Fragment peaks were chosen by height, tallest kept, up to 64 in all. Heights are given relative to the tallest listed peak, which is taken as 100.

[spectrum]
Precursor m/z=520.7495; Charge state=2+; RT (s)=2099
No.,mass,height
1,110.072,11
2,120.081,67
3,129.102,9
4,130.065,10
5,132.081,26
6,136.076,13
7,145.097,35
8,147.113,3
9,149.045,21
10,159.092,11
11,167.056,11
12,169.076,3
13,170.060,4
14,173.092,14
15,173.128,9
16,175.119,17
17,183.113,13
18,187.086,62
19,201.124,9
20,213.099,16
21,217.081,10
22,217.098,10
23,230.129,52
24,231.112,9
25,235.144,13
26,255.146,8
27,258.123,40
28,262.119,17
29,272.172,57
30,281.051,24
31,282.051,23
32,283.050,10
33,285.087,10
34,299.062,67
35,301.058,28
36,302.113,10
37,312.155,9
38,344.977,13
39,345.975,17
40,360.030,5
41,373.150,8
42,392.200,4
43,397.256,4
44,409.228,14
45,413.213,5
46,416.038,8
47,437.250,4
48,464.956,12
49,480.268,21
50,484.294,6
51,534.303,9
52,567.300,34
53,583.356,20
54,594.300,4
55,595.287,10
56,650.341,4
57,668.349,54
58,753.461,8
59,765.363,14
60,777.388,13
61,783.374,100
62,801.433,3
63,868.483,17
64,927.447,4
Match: AWN[+0.9840]TSAHPR (confidence 99%)
Molecular formula: C45H65N15O14 | Calculated mass: 1039.4835 Da | Error: +0.9 ppm | Matched intensity: 38% | Bond coverage: 7 of 8 | Protein match: Ligand-gated cation channel ZACN (ZACN, Q401N2) | Taxon: Homo sapiens | Residues whose order the peaks leave open: A1-W2
Matched peaks: y1 = 175.119, y2 = 272.172, y3 = 409.228, y4 = 480.268, y5 = 567.300, y6 = 668.349, y7 = 783.374, b2 = 258.123, b3 = 373.150, y2-NH3 = 255.146, y3-NH3 = 392.200, y6-H2O = 650.341, y7-H2O = 765.363, a2 = 230.129, Imm-H = 110.072, Imm-W = 159.092

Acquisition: Sample from Homo sapiens. Dissociation method: HCD.